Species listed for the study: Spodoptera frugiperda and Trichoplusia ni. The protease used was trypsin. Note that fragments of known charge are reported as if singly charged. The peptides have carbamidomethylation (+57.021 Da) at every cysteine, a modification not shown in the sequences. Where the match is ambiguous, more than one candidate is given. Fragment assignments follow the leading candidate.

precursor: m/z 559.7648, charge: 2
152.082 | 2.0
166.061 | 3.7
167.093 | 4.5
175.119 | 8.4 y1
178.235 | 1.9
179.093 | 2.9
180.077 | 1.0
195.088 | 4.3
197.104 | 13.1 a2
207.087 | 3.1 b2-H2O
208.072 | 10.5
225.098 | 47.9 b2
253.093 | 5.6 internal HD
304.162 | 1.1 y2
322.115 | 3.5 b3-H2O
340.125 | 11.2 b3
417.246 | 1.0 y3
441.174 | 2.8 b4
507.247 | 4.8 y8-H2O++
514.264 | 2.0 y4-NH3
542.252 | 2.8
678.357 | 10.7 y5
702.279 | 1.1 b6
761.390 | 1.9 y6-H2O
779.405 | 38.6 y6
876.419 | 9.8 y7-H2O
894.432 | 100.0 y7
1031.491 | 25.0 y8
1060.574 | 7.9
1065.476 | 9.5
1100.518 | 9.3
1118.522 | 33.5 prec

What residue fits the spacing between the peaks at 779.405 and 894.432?
The residue matching the gap of 115.027 is aspartate (D), residue mass 115.027.

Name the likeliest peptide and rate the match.
SHDTFNLER (confidence 0.99)

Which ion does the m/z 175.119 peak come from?
At m/z 175.119 the ion is y1, which denotes the last residue (R), charge 1+.